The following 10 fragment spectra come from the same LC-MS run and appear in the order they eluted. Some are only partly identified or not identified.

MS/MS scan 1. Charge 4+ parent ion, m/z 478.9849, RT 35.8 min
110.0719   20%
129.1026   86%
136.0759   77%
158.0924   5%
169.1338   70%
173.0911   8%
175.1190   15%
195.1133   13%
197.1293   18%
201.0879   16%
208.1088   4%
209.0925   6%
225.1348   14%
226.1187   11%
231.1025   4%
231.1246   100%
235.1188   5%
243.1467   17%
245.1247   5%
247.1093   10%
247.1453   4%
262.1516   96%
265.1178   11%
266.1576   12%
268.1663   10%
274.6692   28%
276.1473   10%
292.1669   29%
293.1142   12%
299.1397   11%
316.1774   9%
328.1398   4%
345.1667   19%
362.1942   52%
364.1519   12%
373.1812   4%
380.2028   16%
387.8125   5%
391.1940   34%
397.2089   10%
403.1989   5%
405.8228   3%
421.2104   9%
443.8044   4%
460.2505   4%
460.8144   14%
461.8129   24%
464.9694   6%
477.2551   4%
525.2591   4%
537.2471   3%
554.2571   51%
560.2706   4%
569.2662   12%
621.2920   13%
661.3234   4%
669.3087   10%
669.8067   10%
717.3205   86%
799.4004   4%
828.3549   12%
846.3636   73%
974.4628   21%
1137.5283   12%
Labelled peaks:
y1 +R: 175.1190
y2 +S: 262.1516
y3 +E: 391.1940
y4 +Y: 554.2571
y5 +Y: 717.3205
y6 +E: 846.3636
y7 +K: 974.4628
y8 +Y: 1137.5283
y8++: 569.2662
y10++ +AE: 669.3087
b2 +NK: 243.1467
b3 +H: 380.2028
b4 +P: 477.2551
y1-NH3: 158.0924
y2-NH3: 245.1247
y3-H2O: 373.1812
y6-H2O: 828.3549
b2-H2O: 225.1348
b2-NH3: 226.1187
b3-H2O: 362.1942
int PV-CO: 169.1338
int AE-CO: 173.0911
int PV: 197.1293
int AE: 201.0879
int HP: 235.1188
int EY-CO: 265.1178
int PVA: 268.1663
int YK: 292.1669
int EY: 293.1142
int AEY: 364.1519
int PVAE: 397.2089
int EYK-H2O: 403.1989
int EYK: 421.2104
int PVAEY: 560.2706
immonium H: 110.0719
immonium Y: 136.0759
y10++ isotope: 669.8067
Top candidate: NKHPVAEYKEYYESR
Certainty: 98%
Modifications: none | Elemental formula: C86H125N23O27 | Taxon: Homo sapiens

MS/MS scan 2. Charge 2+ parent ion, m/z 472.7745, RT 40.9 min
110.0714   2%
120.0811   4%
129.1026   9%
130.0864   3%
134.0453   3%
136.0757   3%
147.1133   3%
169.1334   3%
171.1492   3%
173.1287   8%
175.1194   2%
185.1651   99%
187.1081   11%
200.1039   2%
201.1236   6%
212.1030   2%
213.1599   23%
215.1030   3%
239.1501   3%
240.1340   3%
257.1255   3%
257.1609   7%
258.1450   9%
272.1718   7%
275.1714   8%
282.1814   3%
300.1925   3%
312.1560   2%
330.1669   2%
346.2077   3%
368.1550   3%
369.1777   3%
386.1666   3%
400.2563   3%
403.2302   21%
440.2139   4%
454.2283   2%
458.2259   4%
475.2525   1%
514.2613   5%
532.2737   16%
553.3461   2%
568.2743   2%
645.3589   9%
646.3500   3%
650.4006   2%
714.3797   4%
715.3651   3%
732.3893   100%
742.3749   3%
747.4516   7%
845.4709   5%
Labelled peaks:
y1 +K: 147.1133
y2 +Q: 275.1714
y3 +A: 346.2077
y4 +G: 403.2302
y5 +E: 532.2737
y6 +L: 645.3589
y7 +S: 732.3893
y8 +I: 845.4709
b2 +VI: 213.1599
b3 +S: 300.1925
y1-H2O: 129.1026
y1-NH3: 130.0864
y2-H2O: 257.1609
y2-NH3: 258.1450
y5-H2O: 514.2613
y7-H2O: 714.3797
y7-NH3: 715.3651
b3-H2O: 282.1814
a2: 185.1651
int IS-CO: 173.1287
int AQ: 200.1039
int IS: 201.1236
int GAQ: 257.1255
int SLE-H2O: 312.1560
int SLE: 330.1669
int EGAQ: 386.1666
Top candidate: VISLEGAQK
Certainty: 99%
Modifications: none | Elemental formula: C41H73N11O14 | Taxon: Homo sapiens

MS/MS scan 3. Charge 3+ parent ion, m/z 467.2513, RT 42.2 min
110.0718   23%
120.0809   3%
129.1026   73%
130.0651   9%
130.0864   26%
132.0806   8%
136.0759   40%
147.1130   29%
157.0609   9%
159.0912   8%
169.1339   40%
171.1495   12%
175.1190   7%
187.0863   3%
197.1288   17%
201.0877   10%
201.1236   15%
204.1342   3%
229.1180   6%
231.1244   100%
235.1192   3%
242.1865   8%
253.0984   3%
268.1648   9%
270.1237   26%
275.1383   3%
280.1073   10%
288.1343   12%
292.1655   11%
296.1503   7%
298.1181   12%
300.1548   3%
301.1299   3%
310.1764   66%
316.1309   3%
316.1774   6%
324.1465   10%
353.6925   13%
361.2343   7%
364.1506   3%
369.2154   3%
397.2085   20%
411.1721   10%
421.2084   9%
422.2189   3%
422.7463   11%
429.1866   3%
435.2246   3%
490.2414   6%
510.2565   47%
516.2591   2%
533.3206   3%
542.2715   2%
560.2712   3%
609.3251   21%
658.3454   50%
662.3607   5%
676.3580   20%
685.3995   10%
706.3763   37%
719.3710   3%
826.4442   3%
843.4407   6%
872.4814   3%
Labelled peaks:
y1 +K: 147.1130
y2 +Y: 310.1764
y3 +S: 397.2085
y1-H2O: 129.1026
y1-NH3: 130.0864
y2-H2O: 292.1655
y7-NH3: 826.4442
immonium H: 110.0718
immonium Y: 136.0759
Top candidate: (ac)-QRTEHPVISYK
Certainty: 40%

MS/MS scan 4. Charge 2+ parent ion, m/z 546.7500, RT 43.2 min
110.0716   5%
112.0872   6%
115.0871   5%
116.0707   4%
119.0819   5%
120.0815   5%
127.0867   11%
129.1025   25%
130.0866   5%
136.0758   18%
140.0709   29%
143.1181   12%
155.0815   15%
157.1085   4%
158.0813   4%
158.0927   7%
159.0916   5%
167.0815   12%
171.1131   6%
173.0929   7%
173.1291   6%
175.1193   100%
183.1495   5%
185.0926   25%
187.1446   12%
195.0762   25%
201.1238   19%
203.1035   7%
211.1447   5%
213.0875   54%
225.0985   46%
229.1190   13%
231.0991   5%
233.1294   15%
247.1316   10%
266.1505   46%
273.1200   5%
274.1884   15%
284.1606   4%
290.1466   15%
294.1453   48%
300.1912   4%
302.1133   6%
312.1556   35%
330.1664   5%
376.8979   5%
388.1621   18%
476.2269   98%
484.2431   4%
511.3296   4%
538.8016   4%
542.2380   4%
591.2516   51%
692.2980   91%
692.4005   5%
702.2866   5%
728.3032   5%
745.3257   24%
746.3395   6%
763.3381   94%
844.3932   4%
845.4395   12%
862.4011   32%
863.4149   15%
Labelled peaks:
y1 +R: 175.1193
y2 +D: 290.1466
y3 +W: 476.2269
y4 +D: 591.2516
y5 +T: 692.2980
y6 +A: 763.3381
y7 +V: 862.4011
b2 +ET: 231.0991
b3 +V: 330.1664
y1-H2O: 157.1085
y1-NH3: 158.0927
y2-NH3: 273.1200
y6-H2O: 745.3257
y7-H2O: 844.3932
b2-H2O: 213.0875
b3-H2O: 312.1556
b5-H2O: 484.2431
a2: 203.1035
int VA-CO: 143.1181
int AT-H2O: 155.0815
int VA: 171.1131
int AT: 173.0929
int TV-CO: 173.1291
int TV: 201.1238
int DW: 302.1133
immonium R-NH3: 112.0872
immonium W: 159.0916
Top candidate: ETVATDWDR
Certainty: 99%
Modifications: none | Elemental formula: C46H69N13O18 | Taxon: Homo sapiens

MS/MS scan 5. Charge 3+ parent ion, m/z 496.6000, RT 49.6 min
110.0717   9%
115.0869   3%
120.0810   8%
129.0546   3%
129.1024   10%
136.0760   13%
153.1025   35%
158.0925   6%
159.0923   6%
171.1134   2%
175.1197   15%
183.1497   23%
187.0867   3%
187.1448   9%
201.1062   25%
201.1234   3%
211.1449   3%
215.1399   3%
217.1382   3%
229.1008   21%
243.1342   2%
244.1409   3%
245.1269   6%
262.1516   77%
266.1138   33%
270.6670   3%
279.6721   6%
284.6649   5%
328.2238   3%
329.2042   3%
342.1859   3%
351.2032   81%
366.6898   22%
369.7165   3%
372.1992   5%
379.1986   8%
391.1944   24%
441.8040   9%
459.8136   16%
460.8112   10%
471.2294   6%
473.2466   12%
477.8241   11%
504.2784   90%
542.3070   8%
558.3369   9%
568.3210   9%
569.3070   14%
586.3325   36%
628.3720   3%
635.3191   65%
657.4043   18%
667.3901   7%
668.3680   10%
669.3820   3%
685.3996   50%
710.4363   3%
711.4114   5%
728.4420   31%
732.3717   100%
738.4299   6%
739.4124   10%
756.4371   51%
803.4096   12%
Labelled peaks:
y1 +R: 175.1197
y2 +S: 262.1516
y3 +E: 391.1944
y4 +L: 504.2784
y5 +M: 635.3191
y6 +P: 732.3717
y6++: 366.6898
y7 +A: 803.4096
y1-NH3: 158.0925
y2-H2O: 244.1409
y2-NH3: 245.1269
b6-NH3: 668.3680
int VA: 171.1134
int TI-CO: 187.1448
int PM-CO: 201.1062
int TI: 215.1399
int PM: 229.1008
int LE: 243.1342
int PML: 342.1859
int PMLE: 471.2294
Top candidate: ENKTIVAPMLESR
Certainty: 99%
Modifications: none | Elemental formula: C63H110N18O21S | Taxon: Homo sapiens

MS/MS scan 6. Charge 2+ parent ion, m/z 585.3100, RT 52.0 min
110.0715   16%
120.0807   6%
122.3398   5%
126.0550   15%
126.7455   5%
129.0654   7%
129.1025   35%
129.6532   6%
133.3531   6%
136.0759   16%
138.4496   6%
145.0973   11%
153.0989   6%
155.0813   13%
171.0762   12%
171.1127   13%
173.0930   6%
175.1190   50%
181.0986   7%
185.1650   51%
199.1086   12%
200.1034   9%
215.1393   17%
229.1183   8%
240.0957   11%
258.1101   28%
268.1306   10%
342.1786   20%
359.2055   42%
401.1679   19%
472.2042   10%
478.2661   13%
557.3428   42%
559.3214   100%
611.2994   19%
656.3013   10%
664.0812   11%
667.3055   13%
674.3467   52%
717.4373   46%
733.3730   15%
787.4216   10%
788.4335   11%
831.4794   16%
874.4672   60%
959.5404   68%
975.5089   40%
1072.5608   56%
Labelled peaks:
y1 +R: 175.1190
y3 +PS: 359.2055
y5 +TV: 559.3214
y6 +D: 674.3467
y7 +L: 787.4216
y8 +S: 874.4672
y9 +T: 975.5089
y10 +P: 1072.5608
b6: 611.2994
y3-NH3: 342.1786
b5-H2O: 478.2661
int PT-CO: 171.1127
int PT-H2O: 181.0986
int PT: 199.1086
int LD: 229.1183
Top candidate: PPTSLDTVPSR
Certainty: 99%
Modifications: none | Elemental formula: C50H84N14O18 | Taxon: Homo sapiens

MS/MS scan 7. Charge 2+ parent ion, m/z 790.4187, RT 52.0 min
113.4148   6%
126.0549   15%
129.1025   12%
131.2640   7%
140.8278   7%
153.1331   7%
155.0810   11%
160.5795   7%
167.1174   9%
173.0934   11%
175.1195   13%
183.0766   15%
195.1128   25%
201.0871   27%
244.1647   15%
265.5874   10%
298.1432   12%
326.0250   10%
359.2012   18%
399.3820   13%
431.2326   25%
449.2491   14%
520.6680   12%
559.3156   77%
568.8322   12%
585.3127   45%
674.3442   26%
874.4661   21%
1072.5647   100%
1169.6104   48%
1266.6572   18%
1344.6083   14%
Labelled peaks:
y1 +R: 175.1195
y3 +PS: 359.2012
y5 +TV: 559.3156
y6 +D: 674.3442
y8 +SL: 874.4661
y10 +PT: 1072.5647
y11 +P: 1169.6104
y11++: 585.3127
y12 +P: 1266.6572
b2 +EA: 201.0871
b2-H2O: 183.0766
a2: 173.0934
int PP-CO: 167.1174
int PP: 195.1128
Top candidate: EALPPPTSLDTVPSR
Certainty: 99%
Modifications: none | Elemental formula: C69H114N18O24 | Taxon: Homo sapiens

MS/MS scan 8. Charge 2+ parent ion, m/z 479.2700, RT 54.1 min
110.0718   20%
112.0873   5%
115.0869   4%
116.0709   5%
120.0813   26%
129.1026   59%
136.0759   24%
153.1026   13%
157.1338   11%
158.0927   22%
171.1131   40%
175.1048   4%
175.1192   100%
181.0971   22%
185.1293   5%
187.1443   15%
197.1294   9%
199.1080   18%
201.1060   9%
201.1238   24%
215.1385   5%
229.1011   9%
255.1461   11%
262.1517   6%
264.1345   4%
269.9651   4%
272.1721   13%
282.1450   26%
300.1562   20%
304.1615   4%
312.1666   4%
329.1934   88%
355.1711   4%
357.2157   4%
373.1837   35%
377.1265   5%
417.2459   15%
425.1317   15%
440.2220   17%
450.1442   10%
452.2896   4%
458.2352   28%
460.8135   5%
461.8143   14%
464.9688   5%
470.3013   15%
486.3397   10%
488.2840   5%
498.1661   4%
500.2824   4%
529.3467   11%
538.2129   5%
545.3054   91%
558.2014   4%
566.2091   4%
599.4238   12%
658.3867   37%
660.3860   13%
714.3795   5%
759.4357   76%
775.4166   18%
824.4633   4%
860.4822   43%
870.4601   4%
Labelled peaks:
y1 +R: 175.1192
y2 +E: 304.1615
y3 +L: 417.2459
y4 +A: 488.2840
y5 +G: 545.3054
y6 +L: 658.3867
y7 +T: 759.4357
y8 +T: 860.4822
b2 +PT: 199.1080
b3 +T: 300.1562
y1-NH3: 158.0927
b2-H2O: 181.0971
b3-H2O: 282.1450
a2: 171.1131
int AL-CO: 157.1338
int AL: 185.1293
int TL-CO: 187.1443
int TL-H2O: 197.1294
int TL: 215.1385
immonium R-NH3: 112.0873
Top candidate: PTTLGALER
Certainty: 99%
Modifications: none | Elemental formula: C41H72N12O14 | Taxon: Homo sapiens

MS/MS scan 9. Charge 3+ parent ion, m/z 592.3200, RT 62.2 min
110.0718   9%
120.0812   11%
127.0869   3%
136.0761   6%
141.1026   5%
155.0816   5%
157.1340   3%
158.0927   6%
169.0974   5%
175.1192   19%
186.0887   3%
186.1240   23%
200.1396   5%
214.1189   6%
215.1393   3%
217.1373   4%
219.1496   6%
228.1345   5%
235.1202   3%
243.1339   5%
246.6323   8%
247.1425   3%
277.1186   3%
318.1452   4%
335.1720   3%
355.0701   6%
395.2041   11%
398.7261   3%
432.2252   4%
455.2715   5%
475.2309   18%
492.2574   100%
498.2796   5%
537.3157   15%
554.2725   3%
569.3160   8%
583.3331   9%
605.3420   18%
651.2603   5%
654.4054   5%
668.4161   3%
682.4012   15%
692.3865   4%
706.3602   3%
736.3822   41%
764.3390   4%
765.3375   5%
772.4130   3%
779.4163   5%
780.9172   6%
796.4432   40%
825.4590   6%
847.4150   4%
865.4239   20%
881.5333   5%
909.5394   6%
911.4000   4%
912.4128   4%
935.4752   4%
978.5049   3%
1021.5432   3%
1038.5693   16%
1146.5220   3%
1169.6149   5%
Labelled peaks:
y1 +R: 175.1192
y3 +GY: 395.2041
y4 +P: 492.2574
y4++: 246.6323
y5 +L: 605.3420
y6 +M: 736.3822
y7 +E: 865.4239
y8 +I: 978.5049
y1-NH3: 158.0927
y4-NH3: 475.2309
y7-H2O: 847.4150
int PG-CO: 127.0869
int PG: 155.0816
int KA: 200.1396
int IE-CO: 215.1393
int LN: 228.1345
int IE: 243.1339
int PGY: 318.1452
immonium Y: 136.0761
Top candidate: (ac)-SQLKALNIEMLPGYR
Certainty: 98%
Modifications: acetylation on the N-terminus | Elemental formula: C79H131N21O23S | Taxon: Homo sapiens

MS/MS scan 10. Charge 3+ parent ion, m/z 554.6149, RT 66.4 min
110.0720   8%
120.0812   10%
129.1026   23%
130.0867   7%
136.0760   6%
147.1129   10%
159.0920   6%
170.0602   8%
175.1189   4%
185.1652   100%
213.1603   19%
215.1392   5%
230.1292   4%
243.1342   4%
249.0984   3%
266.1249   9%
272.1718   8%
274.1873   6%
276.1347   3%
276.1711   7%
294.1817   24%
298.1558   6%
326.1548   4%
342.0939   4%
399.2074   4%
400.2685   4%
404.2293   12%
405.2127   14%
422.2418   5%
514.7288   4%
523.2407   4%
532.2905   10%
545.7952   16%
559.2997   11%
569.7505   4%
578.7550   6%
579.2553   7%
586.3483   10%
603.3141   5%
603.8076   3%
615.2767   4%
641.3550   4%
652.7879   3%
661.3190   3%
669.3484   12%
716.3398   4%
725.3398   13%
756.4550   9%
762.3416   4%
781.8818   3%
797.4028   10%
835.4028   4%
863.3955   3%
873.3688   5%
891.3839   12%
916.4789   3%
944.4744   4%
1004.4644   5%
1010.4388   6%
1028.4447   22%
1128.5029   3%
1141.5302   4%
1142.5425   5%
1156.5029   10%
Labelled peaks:
y1 +K: 147.1129
y2 +F: 294.1817
y3 +Q: 422.2418
y4 +H: 559.2997
y6 +FE: 835.4028
y8++ +VR: 545.7952
y9++ +D: 603.3141
y11++ +ED: 725.3398
y12++ +I: 781.8818
b2 +VI: 213.1603
y1-H2O: 129.1026
y1-NH3: 130.0867
y2-H2O: 276.1711
y3-H2O: 404.2293
y3-NH3: 405.2127
y11-H2O++: 716.3398
a2: 185.1652
int IE-CO: 215.1392
int IE: 243.1342
int HQ: 266.1249
int QF: 276.1347
int VRFE: 532.2905
immonium H: 110.0720
immonium F: 120.0812
Top candidate: VIEDDVRFEHQFK
Certainty: 99%
Modifications: none | Elemental formula: C75H112N20O23 | Taxon: Homo sapiens

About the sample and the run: The sample was taken from Homo sapiens. Fragmented by HCD.